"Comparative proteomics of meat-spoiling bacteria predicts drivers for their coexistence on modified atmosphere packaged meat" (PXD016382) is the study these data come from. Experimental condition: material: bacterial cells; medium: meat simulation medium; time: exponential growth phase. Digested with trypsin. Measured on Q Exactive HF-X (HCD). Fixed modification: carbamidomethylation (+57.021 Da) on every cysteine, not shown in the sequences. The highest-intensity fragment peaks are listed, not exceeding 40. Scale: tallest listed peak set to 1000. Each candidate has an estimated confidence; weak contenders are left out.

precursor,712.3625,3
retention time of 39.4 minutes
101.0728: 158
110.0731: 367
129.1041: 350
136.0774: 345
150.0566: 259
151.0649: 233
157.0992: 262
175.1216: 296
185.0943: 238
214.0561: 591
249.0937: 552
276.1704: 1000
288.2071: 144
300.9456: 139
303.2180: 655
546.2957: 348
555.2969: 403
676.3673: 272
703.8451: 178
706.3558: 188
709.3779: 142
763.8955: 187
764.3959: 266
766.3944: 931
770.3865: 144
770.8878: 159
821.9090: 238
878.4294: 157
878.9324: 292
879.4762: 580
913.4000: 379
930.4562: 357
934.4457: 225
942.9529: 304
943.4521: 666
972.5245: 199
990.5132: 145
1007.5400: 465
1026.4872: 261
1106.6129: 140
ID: ERGITINTSHIEYETDTR 0.90
Modifications: none
Theoretical neutral mass: 2134.0291 Da
Mass error: +17.1 ppm
Matched intensity: 33%
Bond coverage: 6 of 17
Neutral mass: 2134.066 Da
Order not shown by the fragments: E1-S9, Y13-D16
What each peak is:
101.0728: 158 "none"
110.0731: 367 "immonium H"
129.1041: 350 "none"
136.0774: 345 "immonium Y"
150.0566: 259 "none"
151.0649: 233 "none"
157.0992: 262 "none"
175.1216: 296 "y1"
185.0943: 238 "none"
214.0561: 591 "none"
249.0937: 552 "none"
276.1704: 1000 "y2"
288.2071: 144 "none"
300.9456: 139 "none"
303.2180: 655 "none"
546.2957: 348 "b10-H2O++"
555.2969: 403 "b10++"
676.3673: 272 "b12++"
703.8451: 178 "none"
706.3558: 188 "precursor-H2O+++"
709.3779: 142 "none"
763.8955: 187 "none"
764.3959: 266 "none"
766.3944: 931 "none"
770.3865: 144 "none"
770.8878: 159 "none"
821.9090: 238 "none"
878.4294: 157 "none"
878.9324: 292 "none"
879.4762: 580 "none"
913.4000: 379 "y7"
930.4562: 357 "b16++"
934.4457: 225 "none"
942.9529: 304 "none"
943.4521: 666 "none"
972.5245: 199 "b9"
990.5132: 145 "none"
1007.5400: 465 "none"
1026.4872: 261 "y8"
1106.6129: 140 "none"